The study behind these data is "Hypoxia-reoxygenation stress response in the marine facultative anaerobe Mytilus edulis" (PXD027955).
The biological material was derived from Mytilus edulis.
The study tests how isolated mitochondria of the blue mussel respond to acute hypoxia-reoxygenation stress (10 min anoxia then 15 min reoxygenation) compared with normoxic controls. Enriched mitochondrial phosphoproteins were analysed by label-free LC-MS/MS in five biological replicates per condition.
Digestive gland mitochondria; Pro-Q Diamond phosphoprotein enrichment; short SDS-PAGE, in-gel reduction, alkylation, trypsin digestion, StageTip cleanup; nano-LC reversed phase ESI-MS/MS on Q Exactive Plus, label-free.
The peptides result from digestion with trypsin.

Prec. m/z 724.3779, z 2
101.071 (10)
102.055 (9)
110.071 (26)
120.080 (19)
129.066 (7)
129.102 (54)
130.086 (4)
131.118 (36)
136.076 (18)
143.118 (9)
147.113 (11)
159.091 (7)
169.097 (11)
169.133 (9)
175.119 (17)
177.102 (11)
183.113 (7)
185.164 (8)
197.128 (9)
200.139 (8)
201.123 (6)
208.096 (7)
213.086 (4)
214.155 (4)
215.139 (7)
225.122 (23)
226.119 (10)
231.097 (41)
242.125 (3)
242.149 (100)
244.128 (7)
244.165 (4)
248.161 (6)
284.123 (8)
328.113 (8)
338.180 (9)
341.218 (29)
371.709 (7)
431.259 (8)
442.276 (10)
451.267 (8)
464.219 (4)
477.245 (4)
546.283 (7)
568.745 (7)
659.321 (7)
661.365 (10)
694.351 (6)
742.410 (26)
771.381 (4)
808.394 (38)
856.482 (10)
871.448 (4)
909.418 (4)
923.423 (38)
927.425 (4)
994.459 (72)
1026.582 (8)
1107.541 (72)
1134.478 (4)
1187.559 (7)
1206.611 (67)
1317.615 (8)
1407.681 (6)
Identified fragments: y1 (175.119), y2 (338.180), y3 (451.267), y5 (694.351), y6 (808.394), y7 (923.423), y8 (994.459), y9 (1107.541), y10 (1206.611), b2 (242.149), b3 (341.218), y11-NH3 2+ (659.321), b2-NH3 (225.122), a2 (214.155), imm. Q (101.071), imm. E (102.055), imm. Y (136.076)
Best candidate: LQVLADNNEIYR
Reliability: 99%
Elemental formula: C63H102N18O21; Theoretical neutral mass: 1446.7467 Da; Intensity explained: 52%; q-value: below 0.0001; Source protein: EMC10 (MEDL_45304, A0A8S3TSL2); Protein positions: 80-91; Taxon: Mytilus edulis; Measured neutral mass: 1446.741 Da; Residues whose order the peaks leave open: L1-Q2, N8-E9